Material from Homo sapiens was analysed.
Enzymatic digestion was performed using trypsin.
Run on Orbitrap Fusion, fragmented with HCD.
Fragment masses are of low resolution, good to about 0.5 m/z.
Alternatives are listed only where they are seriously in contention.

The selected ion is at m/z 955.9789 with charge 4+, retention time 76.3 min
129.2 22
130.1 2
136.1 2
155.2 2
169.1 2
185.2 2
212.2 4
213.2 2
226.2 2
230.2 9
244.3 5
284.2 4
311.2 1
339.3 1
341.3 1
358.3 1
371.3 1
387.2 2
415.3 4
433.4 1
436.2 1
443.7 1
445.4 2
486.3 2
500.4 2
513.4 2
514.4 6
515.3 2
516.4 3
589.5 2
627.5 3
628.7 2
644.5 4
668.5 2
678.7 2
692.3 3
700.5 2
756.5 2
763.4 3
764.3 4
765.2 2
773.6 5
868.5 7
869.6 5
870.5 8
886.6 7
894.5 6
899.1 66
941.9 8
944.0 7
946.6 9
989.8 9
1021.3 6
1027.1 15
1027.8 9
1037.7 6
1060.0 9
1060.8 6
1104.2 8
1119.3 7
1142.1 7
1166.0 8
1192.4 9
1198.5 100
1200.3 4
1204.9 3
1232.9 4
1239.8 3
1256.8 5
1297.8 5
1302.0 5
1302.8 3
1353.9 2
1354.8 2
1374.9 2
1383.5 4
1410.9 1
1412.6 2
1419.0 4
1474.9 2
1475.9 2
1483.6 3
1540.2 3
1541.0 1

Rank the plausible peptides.
TKPADMVIEAYGHGQRTFGENYVQELLEKASNPK
ID confidence: 99%
Alternative assignments: none in contention

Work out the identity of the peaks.
129.2 y1-H2O+ | 1027.1 y27+++ | 1192.4 y32-H2O+++ or y32-NH3+++ | 1060.0 b28+++ or y28+++ | 946.6 y25+++ | 230.2 b2+ | 1166.0 y31+++ | 941.9 b25+++ | 886.6 y8+ | 773.6 y7+ | 1256.8 y11+ | 244.3 y2+ | 1302.0 y23++ | 1419.0 y25++ | 212.2 b2-H2O+ | 1383.5 y24++ | 1204.9 y21++ | 1483.6 y26++ | 1239.8 y11-NH3+ | 516.4 y5+ | 1540.2 y27++ | 226.2 y2-H2O+ | 756.5 y7-NH3+ | 500.4 y9++ | 136.1 immonium Y

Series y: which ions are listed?
y2, y5, y7, y8, y9, y11, y21, y23, y24, y25, y26, y27 and y31.

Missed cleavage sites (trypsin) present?
Total missed: 2 (after R16 and K29).